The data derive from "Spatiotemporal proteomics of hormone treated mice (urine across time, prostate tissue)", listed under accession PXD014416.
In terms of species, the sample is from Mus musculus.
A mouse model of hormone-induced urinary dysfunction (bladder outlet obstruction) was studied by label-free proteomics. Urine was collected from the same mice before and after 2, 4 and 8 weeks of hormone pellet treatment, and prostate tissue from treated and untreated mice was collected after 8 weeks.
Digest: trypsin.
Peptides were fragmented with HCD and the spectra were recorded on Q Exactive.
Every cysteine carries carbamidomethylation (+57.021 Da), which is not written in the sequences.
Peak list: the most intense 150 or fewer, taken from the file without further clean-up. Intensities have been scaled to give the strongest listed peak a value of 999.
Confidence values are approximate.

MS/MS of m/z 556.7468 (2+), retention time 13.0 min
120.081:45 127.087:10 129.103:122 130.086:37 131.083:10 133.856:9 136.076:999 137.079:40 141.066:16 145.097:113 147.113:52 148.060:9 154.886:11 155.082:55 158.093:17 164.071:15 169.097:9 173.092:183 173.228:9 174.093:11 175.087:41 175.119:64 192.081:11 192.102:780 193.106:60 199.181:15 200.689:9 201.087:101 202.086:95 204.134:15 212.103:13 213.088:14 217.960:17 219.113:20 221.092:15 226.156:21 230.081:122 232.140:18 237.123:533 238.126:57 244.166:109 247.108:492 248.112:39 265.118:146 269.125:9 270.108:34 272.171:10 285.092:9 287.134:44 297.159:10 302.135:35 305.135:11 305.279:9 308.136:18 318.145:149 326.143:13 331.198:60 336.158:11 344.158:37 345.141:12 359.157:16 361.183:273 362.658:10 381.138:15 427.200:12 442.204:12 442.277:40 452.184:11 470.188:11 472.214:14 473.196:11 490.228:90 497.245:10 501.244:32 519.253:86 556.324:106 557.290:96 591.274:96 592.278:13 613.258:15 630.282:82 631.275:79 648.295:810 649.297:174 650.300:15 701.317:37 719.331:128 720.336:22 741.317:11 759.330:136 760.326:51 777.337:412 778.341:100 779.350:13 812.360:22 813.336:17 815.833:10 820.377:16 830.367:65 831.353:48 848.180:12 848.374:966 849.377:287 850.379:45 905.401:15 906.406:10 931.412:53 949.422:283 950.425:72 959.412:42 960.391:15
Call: YTAEGTEGRE (very strong)
Calculated mass: 1111.4782 Da | Precursor mass error: +0.8 ppm | Matched intensity: 72% | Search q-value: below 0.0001 | From protein: TRPM8 channel-associated factor 3 (Tcaf3, Q6QR59) | Location: 905-914 | Residues the ladder does not order: G8-R9
Ions assigned:
136.076 → immonium Y
137.079 → immonium Y isotope
145.097 → TA-CO internal
148.060 → y1
155.082 → TA-H2O internal
173.092 → TA internal
201.087 → AE internal
237.123 → a2
238.126 → a2 isotope
247.108 → b2-H2O
248.112 → b2-H2O isotope
265.118 → b2
287.134 → y2-NH3
302.135 → TAE internal
318.145 → b3-H2O
336.158 → b3
344.158 → y3-NH3
345.141 → GTEG internal
359.157 → TAEG internal
361.183 → y3
472.214 → y4-H2O
473.196 → y4-NH3
490.228 → y4
591.274 → y5
592.278 → y5 isotope
630.282 → y6-H2O
631.275 → y6-NH3
648.295 → y6
649.297 → y6 isotope
650.300 → y6 2nd isotope
759.330 → y7-H2O
777.337 → y7
778.341 → y7 isotope
779.350 → y7 2nd isotope
830.367 → y8-H2O
831.353 → y8-NH3
848.374 → y8
849.377 → y8 isotope
850.379 → y8 2nd isotope
931.412 → y9-H2O
949.422 → y9
950.425 → y9 isotope